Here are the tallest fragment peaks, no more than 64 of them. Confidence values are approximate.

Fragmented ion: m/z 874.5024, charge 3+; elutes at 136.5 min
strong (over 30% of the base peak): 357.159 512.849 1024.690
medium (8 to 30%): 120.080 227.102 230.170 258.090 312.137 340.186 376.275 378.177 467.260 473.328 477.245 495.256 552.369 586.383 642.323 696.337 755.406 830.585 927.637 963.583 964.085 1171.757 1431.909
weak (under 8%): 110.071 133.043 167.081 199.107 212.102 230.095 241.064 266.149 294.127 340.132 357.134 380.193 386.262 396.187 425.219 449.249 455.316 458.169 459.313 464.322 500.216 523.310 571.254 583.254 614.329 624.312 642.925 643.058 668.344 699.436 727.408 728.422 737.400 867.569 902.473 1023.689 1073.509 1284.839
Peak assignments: 120.080 is Imm-F | 133.043 is a1 | 199.107 is PE-CO internal | 212.102 is PGG internal | 227.102 is PE internal | 230.095 is a2 | 230.170 is intact tag | 258.090 is b2 | 340.186 is PEI internal | 357.159 is b3 | 376.275 is y1 | 396.187 is PGGPS internal | 455.316 is y2-H2O | 464.322 is y4++ | 473.328 is y2 | 495.256 is PGGPSV internal | 512.849 is y5++ | 552.369 is PPK(+229.16) internal | 583.254 is b5 | 586.383 is y6++ | 642.925 is y7++ | 668.344 is a6 | 696.337 is b6 | 699.436 is FPPK(+229.16) internal | 830.585 is y3 | 927.637 is y4 | 963.583 is y14++ | 964.085 is y14++ iso1 | 1024.690 is y5 | 1073.509 is b11-H2O | 1171.757 is y6 | 1284.839 is y7 | 1431.909 is y8
Proposed peptide: C(+57.02)PVPEIPGGPSVFIFPPK(+229.16)PK(+229.16) (confidence 99%)
Theoretical neutral mass: 2620.4857 Da
Precursor mass error: -0.1 ppm
Matched intensity: 74%
Neutral mass: 2620.485 Da
Order taken from the database: C1-P2, P4-E5, P7-V12

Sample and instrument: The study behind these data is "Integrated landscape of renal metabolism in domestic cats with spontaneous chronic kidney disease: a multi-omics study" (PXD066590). This sample is of Felis catus origin. Experimental condition: material: kidney medulla. The proteins underwent trypsin digestion. Acquisition was done on Orbitrap Fusion Lumos.